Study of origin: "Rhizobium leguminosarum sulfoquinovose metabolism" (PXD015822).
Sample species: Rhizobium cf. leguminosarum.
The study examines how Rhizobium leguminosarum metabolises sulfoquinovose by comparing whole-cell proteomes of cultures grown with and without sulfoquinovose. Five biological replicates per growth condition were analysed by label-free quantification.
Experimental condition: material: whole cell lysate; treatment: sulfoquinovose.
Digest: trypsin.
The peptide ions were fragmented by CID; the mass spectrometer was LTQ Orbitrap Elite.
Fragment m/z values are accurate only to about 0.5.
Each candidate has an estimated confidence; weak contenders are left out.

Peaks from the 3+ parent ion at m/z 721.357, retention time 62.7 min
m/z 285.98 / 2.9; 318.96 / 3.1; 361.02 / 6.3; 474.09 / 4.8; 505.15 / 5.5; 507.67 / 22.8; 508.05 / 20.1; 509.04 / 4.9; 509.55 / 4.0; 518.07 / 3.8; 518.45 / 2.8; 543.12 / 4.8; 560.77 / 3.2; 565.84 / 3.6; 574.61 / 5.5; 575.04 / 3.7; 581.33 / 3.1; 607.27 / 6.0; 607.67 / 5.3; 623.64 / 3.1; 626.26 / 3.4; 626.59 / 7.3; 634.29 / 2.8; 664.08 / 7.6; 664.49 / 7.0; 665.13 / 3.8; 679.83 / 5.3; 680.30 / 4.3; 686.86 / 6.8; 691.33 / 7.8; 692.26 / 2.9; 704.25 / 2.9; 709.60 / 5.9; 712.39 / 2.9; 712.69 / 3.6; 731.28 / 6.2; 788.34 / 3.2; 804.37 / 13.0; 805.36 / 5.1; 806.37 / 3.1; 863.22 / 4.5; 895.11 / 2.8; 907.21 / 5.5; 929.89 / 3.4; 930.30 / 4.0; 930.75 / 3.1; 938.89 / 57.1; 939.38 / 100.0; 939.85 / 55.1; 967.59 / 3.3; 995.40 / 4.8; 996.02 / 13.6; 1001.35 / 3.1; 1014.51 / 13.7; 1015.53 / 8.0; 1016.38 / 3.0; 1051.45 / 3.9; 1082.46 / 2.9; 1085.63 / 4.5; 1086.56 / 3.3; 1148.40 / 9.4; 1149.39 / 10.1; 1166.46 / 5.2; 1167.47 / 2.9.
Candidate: TAIPC[Carbamidomethyl]HYGTFPIIDQTAEK (confidence 0.99)
Calculated mass: 2161.0514 Da | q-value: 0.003 | Observed mass: 2161.049 Da
Assignments:
y6 691.33
y7 804.37
y9 1014.51
y9++ 507.67
y10++ 581.33
y16++ 939.38
b6 680.30
b9 1001.35
b10 1148.40
b12++ 679.83
y6 isotope 692.26
y7 isotope 805.36
y9 isotope 1015.53